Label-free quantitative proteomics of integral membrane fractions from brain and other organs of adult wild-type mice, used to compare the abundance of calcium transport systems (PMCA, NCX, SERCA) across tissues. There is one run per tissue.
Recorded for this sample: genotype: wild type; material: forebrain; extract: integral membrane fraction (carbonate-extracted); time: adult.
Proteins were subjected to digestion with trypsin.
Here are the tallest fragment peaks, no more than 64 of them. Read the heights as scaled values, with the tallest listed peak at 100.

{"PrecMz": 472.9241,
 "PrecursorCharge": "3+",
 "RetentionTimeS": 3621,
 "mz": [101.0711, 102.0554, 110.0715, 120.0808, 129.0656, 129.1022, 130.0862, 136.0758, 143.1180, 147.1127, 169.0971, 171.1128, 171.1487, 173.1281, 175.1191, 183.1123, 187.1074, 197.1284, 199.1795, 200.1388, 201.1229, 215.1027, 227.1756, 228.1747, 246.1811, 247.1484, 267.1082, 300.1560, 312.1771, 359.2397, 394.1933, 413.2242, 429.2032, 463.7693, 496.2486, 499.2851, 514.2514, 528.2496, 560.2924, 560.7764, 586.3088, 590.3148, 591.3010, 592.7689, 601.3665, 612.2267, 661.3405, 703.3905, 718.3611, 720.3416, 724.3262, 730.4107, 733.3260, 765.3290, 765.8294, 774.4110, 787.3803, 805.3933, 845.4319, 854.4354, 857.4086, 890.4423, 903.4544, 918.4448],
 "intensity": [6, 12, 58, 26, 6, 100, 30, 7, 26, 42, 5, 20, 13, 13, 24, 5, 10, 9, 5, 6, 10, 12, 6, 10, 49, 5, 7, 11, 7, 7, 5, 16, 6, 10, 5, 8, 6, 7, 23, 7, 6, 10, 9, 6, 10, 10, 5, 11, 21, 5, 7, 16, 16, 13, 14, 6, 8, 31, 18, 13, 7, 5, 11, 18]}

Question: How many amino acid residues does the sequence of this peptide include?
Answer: 13 residues.

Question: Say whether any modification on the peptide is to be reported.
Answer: None to report.

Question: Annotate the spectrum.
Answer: 175.1191 [y1], 312.1771 [y2], 413.2242 [y3], 560.2924 [y4], 661.3405 [y5], 718.3611 [y6], 805.3933 [y7], 200.1388 [b2], 499.2851 [b5], 787.3803 [y7-H2O], 394.1933 [y7-H2O++], 183.1123 [b2-NH3], 120.0808 [b3-H2O++], 300.1560 [int GLE], 102.0554 [Imm-E], 110.0715 [Imm-H]

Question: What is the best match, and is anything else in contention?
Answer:
1) AKGLEISGTFTHR (99%)

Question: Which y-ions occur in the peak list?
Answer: y1, y2, y3, y4, y5, y6 and y7.

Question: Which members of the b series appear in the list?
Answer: b2 and b5.

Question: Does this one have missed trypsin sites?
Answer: Cleavage did not occur after K2; the total is 1.

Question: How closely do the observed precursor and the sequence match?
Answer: The calculated m/z comes out at 472.9246, for an error of -1.2 ppm.